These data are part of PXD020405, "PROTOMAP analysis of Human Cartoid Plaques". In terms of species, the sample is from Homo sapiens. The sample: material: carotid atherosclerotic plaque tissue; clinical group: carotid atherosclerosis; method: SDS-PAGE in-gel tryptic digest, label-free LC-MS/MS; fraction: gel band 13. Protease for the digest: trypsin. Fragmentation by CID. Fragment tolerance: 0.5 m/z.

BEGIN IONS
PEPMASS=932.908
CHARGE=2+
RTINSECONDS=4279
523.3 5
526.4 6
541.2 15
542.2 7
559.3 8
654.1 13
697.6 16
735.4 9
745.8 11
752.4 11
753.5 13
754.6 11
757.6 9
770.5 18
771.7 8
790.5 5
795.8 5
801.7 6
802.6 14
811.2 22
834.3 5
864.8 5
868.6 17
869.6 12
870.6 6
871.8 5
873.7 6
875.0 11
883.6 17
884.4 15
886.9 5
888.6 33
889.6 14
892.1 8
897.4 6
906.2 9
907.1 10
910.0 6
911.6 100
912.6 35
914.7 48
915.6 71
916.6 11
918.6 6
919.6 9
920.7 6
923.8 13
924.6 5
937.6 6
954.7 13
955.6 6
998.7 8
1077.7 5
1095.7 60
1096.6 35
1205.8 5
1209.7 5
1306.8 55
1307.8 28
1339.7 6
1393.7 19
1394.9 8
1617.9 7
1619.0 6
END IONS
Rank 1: EDLNSPNPSPGGC(pam)YDTK
Conf.: 70%
Other contenders: nothing close
Marked peaks:
* 526.4 = y4
* 559.3 = b5
* 654.1 = y12++
* 697.6 = y13++
* 752.4 = b7-H2O
* 753.5 = b7-NH3
* 757.6 = y6
* 770.5 = b7
* 811.2 = y15++
* 868.6 = y16++
* 911.6 = y8
* 912.6 = y8 isotope
* 937.6 = b9-NH3
* 954.7 = b9
* 955.6 = b9 isotope
* 998.7 = y9
* 1077.7 = y10-H2O
* 1095.7 = y10
* 1096.6 = y10 isotope
* 1209.7 = y11
* 1306.8 = y12
* 1307.8 = y12 isotope
* 1339.7 = b13
* 1393.7 = y13
* 1617.9 = b15
* 1619.0 = b15 isotope